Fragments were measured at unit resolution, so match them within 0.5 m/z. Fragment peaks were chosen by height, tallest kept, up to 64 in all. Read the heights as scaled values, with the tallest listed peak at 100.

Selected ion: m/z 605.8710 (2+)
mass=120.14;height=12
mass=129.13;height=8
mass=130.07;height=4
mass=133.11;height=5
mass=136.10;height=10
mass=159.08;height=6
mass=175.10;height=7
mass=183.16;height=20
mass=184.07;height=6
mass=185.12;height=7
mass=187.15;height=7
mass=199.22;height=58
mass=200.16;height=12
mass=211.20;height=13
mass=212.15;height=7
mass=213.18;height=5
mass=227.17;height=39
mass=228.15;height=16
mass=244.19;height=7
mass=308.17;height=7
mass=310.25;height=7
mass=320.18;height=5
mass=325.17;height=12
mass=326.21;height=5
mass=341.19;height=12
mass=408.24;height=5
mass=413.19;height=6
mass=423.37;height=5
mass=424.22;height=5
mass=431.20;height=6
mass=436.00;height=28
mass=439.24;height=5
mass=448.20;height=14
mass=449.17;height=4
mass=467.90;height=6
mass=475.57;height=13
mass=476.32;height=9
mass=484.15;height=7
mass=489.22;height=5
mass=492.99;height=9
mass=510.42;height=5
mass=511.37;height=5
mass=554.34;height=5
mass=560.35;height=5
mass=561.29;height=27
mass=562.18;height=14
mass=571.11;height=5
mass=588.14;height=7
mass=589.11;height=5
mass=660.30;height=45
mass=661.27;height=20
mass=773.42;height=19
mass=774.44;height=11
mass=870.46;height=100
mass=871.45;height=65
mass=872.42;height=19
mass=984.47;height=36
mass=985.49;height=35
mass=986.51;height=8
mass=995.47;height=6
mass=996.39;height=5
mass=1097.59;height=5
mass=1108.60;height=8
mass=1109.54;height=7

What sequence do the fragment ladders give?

The precursor is at m/z 605.8710, its charge is 2+, and its neutral mass is 1209.727 Da.

y fragments, read from the C-terminus, starting with one water and one proton (19.018):
y1 175.10: +156.08 = R
y3 448.20: +273.10 = a gap that could be C(+57.02) + L/I, or S + W
y4 561.29: +113.09 = L/I
y5 660.30: +99.01 = V
y6 773.42: +113.12 = L/I
y7 870.46: +97.04 = P
y8 984.47: +114.01 = N
y9 1097.59: +113.12 = L/I
From the last y ion up to MH+: 113.14 = L/I

The b ladder begins at 1.007 (a proton) and is read from the N-terminus:
b2 227.17: +226.16 = a gap that could be E + P, or L/I + L/I
b3 341.19: +114.02 = N

What the steps support is LLNPLVL[273.10 Da]R; they leave the rest open. L = Leu or Ile.

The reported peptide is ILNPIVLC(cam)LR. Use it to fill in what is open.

C(cam)L accounts for the 273.10 gap (calc. 273.115).
Peptide mass: 1209.727 Da (calculated).

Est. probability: 0.99
Fragment ions: 175.10 is y1, 448.20 is y3, 561.29 is y4, 660.30 is y5, 773.42 is y6, 870.46 is y7, 436.00 is y7++, 984.47 is y8, 492.99 is y8++, 1097.59 is y9, 227.17 is b2, 341.19 is b3, 431.20 is y3-NH3, 199.22 is a2, 449.17 is y3 M+1, 661.27 is y5 M+1, 774.44 is y6 M+1, 871.45 is y7 M+1